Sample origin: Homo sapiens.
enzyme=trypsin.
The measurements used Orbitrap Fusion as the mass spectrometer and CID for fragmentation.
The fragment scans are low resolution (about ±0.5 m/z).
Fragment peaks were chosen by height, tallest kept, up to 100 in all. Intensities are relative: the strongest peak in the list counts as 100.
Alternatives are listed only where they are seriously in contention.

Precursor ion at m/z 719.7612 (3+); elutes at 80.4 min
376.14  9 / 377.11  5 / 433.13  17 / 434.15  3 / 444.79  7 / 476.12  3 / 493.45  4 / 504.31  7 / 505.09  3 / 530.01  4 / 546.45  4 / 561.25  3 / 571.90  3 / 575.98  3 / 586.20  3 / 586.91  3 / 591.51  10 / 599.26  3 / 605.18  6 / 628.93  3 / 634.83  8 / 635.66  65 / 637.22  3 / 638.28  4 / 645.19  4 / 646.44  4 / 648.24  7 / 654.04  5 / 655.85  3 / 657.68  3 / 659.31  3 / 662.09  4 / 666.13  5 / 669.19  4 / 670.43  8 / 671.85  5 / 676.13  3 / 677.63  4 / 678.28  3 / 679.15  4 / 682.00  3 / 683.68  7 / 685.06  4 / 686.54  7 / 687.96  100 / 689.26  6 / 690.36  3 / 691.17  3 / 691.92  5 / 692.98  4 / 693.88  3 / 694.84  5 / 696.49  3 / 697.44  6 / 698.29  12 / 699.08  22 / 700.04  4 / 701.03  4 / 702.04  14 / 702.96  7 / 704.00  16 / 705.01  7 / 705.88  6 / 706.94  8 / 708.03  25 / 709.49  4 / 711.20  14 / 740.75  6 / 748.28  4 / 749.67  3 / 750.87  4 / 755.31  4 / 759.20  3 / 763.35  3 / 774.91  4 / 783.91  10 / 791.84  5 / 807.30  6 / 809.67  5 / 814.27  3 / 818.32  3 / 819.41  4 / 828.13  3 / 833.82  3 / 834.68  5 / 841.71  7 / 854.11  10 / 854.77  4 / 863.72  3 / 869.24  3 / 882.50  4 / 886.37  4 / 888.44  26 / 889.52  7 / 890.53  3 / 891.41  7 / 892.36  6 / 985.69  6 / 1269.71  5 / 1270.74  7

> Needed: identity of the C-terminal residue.
The residue is lysine (K).

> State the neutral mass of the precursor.
Applying (m/z − 1.00728) × 3 yields 2156.262 Da.

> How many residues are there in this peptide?
17 residues.

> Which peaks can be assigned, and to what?
376.14 (y1), 433.13 (y2), 504.31 (y3), 591.51 (y4), 678.28 (y5), 888.44 (y7), 886.37 (b7), 1269.71 (b10), 635.66 (b10^2), 783.91 (b13^2), 854.11 (b15-H2O^2), 434.15 (y2+i), 889.52 (y7+i)

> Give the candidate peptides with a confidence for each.
(+229.16)-TTNVLGAVNK(+42.01)PLSSAGK(+229.16) (high)

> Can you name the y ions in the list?
y1, y2, y3, y4, y5 and y7.

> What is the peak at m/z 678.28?
m/z 678.28 is due to y5, that is, the last 5 residues (SSAGK), charge 1+.